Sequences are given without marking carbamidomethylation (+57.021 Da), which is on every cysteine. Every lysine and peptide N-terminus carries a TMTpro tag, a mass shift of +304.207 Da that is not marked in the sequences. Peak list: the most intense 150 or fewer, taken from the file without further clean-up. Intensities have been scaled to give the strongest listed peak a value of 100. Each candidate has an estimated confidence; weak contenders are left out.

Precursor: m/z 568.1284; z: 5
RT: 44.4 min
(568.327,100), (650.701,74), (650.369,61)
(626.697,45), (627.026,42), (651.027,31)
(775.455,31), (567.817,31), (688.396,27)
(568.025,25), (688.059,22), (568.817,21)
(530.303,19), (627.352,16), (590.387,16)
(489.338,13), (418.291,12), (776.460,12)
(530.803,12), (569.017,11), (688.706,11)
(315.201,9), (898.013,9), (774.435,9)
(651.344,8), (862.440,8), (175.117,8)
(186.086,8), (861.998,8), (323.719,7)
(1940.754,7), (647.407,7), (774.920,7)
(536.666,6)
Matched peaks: y1 (175.12) | y9^2+ (530.30) | y14^3+ (626.70) | y15^3+ (650.37) | y16^3+ (688.06) | b1 (418.29) | b2 (489.34) | b3 (590.39) | b4 (647.41) | b5 (775.46) | internal GQ (186.09) | y9^2+ iso1 (530.80) | y14^3+ iso1 (627.03) | y15^3+ iso1 (650.70) | y16^3+ iso1 (688.40) | b5 iso1 (776.46)
Peptide call: IATGQIAGVDKDGRPLQPHVR
Conf.: strong
Other contenders: nothing close
Elemental formula: C112[13C]14H212N34[15N]4O35 | Monoisotopic mass: 2835.6328 Da | Mass error: -9.6 ppm | Cleavages seen: 9 of 20 | Measured neutral mass: 2835.606 Da

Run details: Organisms in this study: Homo sapiens and Bos taurus. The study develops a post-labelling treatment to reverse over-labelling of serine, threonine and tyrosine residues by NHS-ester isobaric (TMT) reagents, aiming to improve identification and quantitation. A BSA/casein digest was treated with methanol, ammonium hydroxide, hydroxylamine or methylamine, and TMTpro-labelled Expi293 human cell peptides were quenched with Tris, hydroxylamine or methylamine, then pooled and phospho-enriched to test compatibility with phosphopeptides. Conditions of this sample: strain: Expi293; material: cell line tryptic peptides; treatment: Tris quench. Peptides were generated by digestion with trypsin. The peptide ions were fragmented by HCD; the mass spectrometer was Orbitrap Ascend.